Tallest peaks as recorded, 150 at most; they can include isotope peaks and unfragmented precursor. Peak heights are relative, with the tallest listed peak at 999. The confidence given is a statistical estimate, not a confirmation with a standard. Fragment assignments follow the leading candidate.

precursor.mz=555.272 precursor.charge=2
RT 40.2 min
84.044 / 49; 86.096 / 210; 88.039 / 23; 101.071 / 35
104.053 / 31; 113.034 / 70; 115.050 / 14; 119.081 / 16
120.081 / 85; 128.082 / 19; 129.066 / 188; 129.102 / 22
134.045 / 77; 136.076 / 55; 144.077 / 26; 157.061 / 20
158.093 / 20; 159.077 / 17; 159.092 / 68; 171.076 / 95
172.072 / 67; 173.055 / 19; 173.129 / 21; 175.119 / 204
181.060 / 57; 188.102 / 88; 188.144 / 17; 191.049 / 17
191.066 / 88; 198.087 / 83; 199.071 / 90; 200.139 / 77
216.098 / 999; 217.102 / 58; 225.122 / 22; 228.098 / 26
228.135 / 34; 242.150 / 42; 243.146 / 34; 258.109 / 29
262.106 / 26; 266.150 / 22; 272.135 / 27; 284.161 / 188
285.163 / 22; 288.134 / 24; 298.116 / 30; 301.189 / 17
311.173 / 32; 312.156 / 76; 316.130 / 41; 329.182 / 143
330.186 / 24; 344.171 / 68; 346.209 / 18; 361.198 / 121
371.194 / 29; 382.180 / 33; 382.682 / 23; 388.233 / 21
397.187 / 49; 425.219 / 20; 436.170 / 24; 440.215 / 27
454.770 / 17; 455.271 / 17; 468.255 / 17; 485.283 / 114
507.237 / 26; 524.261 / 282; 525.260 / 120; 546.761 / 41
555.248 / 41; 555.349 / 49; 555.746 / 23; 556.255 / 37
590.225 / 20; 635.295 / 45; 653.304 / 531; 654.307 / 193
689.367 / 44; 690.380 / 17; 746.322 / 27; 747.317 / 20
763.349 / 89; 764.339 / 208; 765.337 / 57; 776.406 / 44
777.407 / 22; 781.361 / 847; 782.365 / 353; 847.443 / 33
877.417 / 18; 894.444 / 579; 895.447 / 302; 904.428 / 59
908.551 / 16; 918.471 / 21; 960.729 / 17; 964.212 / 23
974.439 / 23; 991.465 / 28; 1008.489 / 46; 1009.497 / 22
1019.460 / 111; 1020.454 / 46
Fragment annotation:
| m/z | ion |
|---|---|
| 175.119 | y1+ +R |
| 361.198 | y2+ +W |
| 524.261 | y3+ +Y |
| 653.304 | y4+ +E |
| 781.361 | y5+ +Q |
| 894.444 | y6+ +I |
| 1008.489 | y7+ +N |
| 216.098 | b2+ +TN |
| 329.182 | b3+ +I |
| 158.093 | y1-NH3+ |
| 344.171 | y2-NH3+ |
| 507.237 | y3-NH3+ |
| 635.295 | y4-H2O+ |
| 763.349 | y5-H2O+ |
| 764.339 | y5-NH3+ |
| 382.180 | y5-H2O++ |
| 877.417 | y6-NH3+ |
| 991.465 | y7-NH3+ |
| 198.087 | b2-H2O+ |
| 199.071 | b2-NH3+ |
| 311.173 | b3-H2O+ |
| 312.156 | b3-NH3+ |
| 440.215 | b4-NH3+ |
| 188.102 | a2+ |
| 301.189 | a3+ |
| 546.761 | prec-NH3++ |
| 200.139 | int. NI-CO |
| 228.135 | int. NI |
| 242.150 | int. IQ |
| 258.109 | int. QE |
| 371.194 | int. IQE |
| 84.044 | Imm-E-H2O |
| 86.096 | Imm-L/I |
| 101.071 | Imm-Q |
| 136.076 | Imm-Y |
| 159.092 | Imm-W |
| 217.102 | b2+ 13C |
| 330.186 | b3+ 13C |
| 382.682 | y5-H2O++ 13C |
| 525.260 | y3+ 13C |
| 654.307 | y4+ 13C |
| 765.337 | y5-NH3+ 13C |
| 782.365 | y5+ 13C |
| 895.447 | y6+ 13C |
| 1009.497 | y7+ 13C |
Call: TNIQEYWR [99%]
Modified residues: none
Calculated mass: 1108.5302 Da
Intensity explained: 73%
Precursor neutral mass: 1108.529 Da

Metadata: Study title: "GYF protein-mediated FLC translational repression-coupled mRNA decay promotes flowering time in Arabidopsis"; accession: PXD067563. Sample source (organism): Arabidopsis thaliana. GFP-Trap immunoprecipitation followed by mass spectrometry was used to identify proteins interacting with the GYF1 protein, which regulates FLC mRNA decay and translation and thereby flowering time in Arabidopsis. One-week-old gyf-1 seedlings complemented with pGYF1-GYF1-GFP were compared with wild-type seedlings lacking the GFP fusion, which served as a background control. Sample conditions: material: seedlings; time: 1 week old; genotype: wild type; treatment: GFP-Trap pull-down; extract: GFP-Trap immunoprecipitate, on-bead digest. The peptides result from digestion with trypsin. MS2 spectra: HCD, acquired on Orbitrap Eclipse.